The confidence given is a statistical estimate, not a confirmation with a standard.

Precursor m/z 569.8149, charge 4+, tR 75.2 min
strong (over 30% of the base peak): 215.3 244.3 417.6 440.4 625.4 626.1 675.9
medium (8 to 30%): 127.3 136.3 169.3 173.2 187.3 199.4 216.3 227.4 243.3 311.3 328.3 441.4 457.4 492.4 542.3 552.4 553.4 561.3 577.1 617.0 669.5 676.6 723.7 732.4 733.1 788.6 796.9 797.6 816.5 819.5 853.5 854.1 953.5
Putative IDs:
1. GDALTLLELTPAQHFTKPPAR, probability 0.99
Elemental formula: C103H166N28O30; Error: -0.9 ppm; Intensity explained: 48%; Bond coverage: 12 of 20; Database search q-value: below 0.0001; Order taken from the database: G1-D2, L4-L6, A12-Q13, T16-K17, P18-R21
Identified fragments:
440.4	y4
669.5	y6 +TK
816.5	y7 +F
953.5	y8 +H
577.1	y10 2+ +AQ
625.4	y11 2+ +P
417.6	y11 3+
675.9	y12 2+ +T
732.4	y13 2+ +L
796.9	y14 2+ +E
853.5	y15 2+ +L
173.2	b2 +GD
244.3	b3 +A
723.7	y13-H2O 2+
553.4	b6-H2O
441.4	y4 M+1

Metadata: The sample under study is from Salmonella phage SPN3US. Sample details: material: cells; medium: M9CA medium with glucose. Proteolytic enzyme: trypsin. Spectra from Orbitrap Fusion Lumos. Fragment m/z values are accurate only to about 0.5.